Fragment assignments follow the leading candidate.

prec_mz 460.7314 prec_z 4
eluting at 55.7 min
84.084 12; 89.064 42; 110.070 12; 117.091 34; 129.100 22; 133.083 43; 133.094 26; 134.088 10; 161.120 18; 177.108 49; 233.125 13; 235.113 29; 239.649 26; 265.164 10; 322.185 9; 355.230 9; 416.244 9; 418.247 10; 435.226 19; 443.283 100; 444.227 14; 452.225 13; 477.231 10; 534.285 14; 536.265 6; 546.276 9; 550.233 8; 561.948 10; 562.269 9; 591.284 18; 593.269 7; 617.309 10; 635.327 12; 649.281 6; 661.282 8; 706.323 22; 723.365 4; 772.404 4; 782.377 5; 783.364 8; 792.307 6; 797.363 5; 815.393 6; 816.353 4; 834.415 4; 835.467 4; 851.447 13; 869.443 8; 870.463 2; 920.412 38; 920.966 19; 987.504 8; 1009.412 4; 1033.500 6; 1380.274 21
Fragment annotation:
110.070 imm. H
129.100 a1
435.226 y8++
477.231 b7-H2O++
534.285 y5
536.265 b13+++
561.948 y14+++
591.284 b4
635.327 y6
706.323 b5
772.404 y7
834.415 b6
851.447 y8-H2O
869.443 y8
Interpretation: (cam)-VYRDDKHPHTAQTSK (60%); alternatively VYRD(cam)DKHPHTAQTSK (10%); alternatively VYRDD(cam)KHPHTAQTSK (5%)

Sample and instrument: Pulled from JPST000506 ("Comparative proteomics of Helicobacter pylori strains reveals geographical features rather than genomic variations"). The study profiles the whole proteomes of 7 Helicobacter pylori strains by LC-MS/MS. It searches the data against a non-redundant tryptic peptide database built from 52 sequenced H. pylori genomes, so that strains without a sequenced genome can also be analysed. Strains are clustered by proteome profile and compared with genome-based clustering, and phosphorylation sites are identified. Proteins were digested with trypsin.